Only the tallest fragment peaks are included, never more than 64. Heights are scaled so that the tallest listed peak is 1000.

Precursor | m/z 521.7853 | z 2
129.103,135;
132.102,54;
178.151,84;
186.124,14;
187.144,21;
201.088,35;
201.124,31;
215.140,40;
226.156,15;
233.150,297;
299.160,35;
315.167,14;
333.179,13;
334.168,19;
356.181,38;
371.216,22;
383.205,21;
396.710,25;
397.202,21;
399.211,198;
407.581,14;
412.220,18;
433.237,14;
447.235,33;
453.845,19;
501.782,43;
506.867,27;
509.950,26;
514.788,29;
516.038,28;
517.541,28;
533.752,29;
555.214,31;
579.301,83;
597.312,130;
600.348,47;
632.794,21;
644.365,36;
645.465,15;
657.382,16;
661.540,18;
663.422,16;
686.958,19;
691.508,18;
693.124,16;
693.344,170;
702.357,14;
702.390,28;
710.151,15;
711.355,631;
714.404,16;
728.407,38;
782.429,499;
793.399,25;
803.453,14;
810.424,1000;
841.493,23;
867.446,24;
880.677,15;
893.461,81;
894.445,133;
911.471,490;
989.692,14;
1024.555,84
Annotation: y1 = 132.102 | y2 = 233.150 | y6 = 644.365 | b3 = 399.211 | b5 = 597.312 | b5 2+ = 299.160 | b6 = 711.355 | b6 2+ = 356.181 | b7 = 810.424 | b8 = 911.471 | y2-H2O = 215.140 | b5-H2O = 579.301 | b6-H2O = 693.344 | b7-NH3 = 793.399 | b7-H2O 2+ = 396.710 | b7-NH3 2+ = 397.202 | b8-H2O = 893.461 | b8-NH3 = 894.445 | b8-H2O 2+ = 447.235 | a3 = 371.216 | a7 = 782.429 | internal-VT = 201.124 | internal-TNV = 315.167 | internal-PTNV = 412.220
Likeliest peptide: RNQPTNVTL
Est. probability: 98%
Could also be: none found
Mods: none
Calculated mass: 1041.5567 Da
Backbone bonds with an ion: 5 of 8
Neutral mass: 1041.556 Da
Residues the ladder does not order: R1-Q3, P4-T5

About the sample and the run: The analysed material came from Homo sapiens. Recorded for this sample: strain: ECN90 beta-cell line; material: pancreatic beta cells; treatment: interferon-alpha; fraction: even HPLC fractions pool. Take into account that no protease digestion was applied to these peptides. MS instrument: Q Exactive HF.